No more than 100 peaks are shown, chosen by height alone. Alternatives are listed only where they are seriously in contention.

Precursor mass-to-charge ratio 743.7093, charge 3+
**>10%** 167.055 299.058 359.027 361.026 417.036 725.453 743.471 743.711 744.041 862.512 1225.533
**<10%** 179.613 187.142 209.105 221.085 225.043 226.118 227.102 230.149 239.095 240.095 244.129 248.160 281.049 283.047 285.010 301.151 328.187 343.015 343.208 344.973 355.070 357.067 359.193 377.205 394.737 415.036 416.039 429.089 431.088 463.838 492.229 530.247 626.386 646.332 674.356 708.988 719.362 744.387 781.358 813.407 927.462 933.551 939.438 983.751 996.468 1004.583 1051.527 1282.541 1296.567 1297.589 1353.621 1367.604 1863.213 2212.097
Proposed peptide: (+57.02)-KDVLIVHAAGNDGYNIDETK (prob. 0.10); alternatively KD(+57.02)VLIVHAAGNDGYNIDETK (prob. 0.10); alternatively K(+57.02)DVLIVHAAGNDGYNIDETK (prob. 0.05); alternatively another sequence or form (prob. 0.75)
The fragments leave the site open.
Measured neutral mass: 2228.106 Da
What each peak is (first sequence): [(230.149, "y2-H2O"), (248.160, "y2"), (301.151, "b2"), (328.187, "internal DVL"), (359.193, "y3-H2O"), (377.205, "y3"), (492.229, "y4"), (626.386, "b5"), (674.356, "b13(2+)"), (719.362, "y6"), (725.453, "b6"), (743.711, "precursor(3+)"), (744.041, "precursor(3+) isotope"), (862.512, "b7"), (933.551, "b8"), (939.438, "y8"), (1004.583, "b9"), (1225.533, "y11"), (1296.567, "y12"), (1367.604, "y13")]

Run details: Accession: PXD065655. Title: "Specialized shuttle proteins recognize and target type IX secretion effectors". The biological material was derived from Flavobacterium johnsoniae. Conditions of this sample: strain: CJ1827 (streptomycin-resistant derivative of ATCC 17061); material: cell lysate; medium: Casitone Yeast Extract (CYE); extract: anti-GFP co-immunoprecipitation after DSSO cross-linking. The proteins were cleaved with trypsin. Instrument = Q Exactive Plus. Fragment m/z values are singly charged equivalents where a charge could be assigned, and as recorded otherwise.